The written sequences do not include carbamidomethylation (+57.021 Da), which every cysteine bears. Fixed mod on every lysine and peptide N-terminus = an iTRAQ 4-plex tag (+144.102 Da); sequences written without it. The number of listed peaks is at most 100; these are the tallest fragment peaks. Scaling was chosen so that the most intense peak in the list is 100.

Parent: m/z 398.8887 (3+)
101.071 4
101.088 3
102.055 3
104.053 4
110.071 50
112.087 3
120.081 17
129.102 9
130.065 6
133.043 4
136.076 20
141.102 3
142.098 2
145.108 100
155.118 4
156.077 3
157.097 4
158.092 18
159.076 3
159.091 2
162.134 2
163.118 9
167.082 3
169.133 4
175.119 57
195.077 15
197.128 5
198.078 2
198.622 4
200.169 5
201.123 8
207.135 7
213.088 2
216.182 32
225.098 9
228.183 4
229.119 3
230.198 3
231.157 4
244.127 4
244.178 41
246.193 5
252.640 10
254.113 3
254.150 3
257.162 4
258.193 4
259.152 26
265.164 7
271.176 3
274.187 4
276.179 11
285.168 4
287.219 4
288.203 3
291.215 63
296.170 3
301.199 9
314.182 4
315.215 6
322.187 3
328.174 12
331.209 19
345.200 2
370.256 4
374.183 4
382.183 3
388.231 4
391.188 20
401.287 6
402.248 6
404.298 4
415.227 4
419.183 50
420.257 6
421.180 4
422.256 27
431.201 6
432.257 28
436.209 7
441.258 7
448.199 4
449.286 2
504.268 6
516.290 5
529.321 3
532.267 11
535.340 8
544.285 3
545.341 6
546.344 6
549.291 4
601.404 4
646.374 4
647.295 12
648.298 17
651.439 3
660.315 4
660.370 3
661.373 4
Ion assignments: 101.07: imm(Q) | 104.05: imm(M) | 133.04: imm(C(cam)) | 145.11: cleaved tag | 231.16: a1 | 259.15: b1 | 274.19: y1-NH3 | 291.22: y1 | 391.19: a2 | 419.18: b2 | 422.26: y2 | 504.27: a3 | 532.27: b3 | 535.34: y3 | 646.37: y4-NH3
Top candidate: NCIQLMK
Match confidence: 98%
Lower-ranked matches: n/a
Mods: only the fixed ones
Molecular formula: C45[13C]6H91N13[15N]2O13S2
Calculated monoisotopic mass: 1193.6504 Da
Precursor mass error: -5.1 ppm
Bonds covered: 6 of 6
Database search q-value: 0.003
Taxon: Mus musculus
Order not fixed by the main ion series: none

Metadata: Organism: Mus musculus. Sample conditions: material: sperm; itraq mix: Cmtm4 knockout and wild type. Digested with trypsin. The experiment used Q Exactive as its mass spectrometer.